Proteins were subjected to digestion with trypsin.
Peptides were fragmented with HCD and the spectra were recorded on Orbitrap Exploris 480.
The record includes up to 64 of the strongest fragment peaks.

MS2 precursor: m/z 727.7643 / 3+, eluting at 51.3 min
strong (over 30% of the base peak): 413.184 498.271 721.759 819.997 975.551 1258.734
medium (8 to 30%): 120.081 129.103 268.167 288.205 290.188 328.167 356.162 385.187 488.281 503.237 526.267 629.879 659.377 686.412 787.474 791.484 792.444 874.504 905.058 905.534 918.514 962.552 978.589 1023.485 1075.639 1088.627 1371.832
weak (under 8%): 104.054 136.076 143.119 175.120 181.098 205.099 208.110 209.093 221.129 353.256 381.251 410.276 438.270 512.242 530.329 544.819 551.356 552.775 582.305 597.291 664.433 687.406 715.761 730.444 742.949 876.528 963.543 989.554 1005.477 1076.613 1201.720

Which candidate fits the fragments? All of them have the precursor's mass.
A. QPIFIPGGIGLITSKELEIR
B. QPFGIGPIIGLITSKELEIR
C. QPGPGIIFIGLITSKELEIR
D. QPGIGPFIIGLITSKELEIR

Choice B (QPFGIGPIIGLITSKELEIR).

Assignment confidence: confident, 99%
Annotation: 120.081 [Imm-F], 175.120 [y1], 205.099 [FG internal], 208.110 [b2-H2O], 209.093 [b2-NH3], 268.167 [IGP internal], 288.205 [y2], 356.162 [b3-NH3], 381.251 [IGPI internal], 413.184 [b4-NH3], 488.281 [y8++], 526.267 [b5-NH3], 530.329 [y4], 544.819 [y9++], 582.305 [b6-H2O], 629.879 [y11++], 659.377 [y5], 686.412 [y12++], 721.759 [precursor-H2O+++], 742.949 [y13++], 787.474 [y6], 791.484 [y14++], 792.444 [b8-H2O], 819.997 [y15++], 874.504 [y7], 876.528 [y16++], 905.058 [y17++], 905.534 [b9-H2O], 962.552 [b10-H2O], 963.543 [b10-NH3], 975.551 [y8], 978.589 [y18++], 1075.639 [b11-H2O], 1076.613 [b11-NH3], 1088.627 [y9], 1201.720 [y10], 1258.734 [y11], 1371.832 [y12]